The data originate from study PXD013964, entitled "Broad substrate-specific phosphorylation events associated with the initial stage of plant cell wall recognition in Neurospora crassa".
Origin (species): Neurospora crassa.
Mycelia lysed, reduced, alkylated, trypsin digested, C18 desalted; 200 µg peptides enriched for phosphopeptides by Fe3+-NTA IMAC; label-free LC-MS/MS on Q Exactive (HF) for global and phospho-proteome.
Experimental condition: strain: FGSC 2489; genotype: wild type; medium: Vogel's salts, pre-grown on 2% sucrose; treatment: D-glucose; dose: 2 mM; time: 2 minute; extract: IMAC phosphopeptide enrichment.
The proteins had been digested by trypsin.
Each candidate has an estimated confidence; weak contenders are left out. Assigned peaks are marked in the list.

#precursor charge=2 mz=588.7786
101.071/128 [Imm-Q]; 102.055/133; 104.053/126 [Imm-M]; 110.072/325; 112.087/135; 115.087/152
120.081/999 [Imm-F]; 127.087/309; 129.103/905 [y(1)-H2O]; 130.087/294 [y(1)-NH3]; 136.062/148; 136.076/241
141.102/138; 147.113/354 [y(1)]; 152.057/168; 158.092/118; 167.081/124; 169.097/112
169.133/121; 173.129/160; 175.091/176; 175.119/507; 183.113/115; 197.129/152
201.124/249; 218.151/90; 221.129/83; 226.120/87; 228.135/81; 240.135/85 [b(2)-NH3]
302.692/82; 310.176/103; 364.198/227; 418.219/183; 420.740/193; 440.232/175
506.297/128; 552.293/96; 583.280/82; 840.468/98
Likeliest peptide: KQMS[+79.9663]LFNTK
P(correct): 0.50
Competing matches: KQMSLFNT[+79.9663]K (0.10)
Same sequence; the site is what is uncertain.
Precursor neutral mass: 1175.543 Da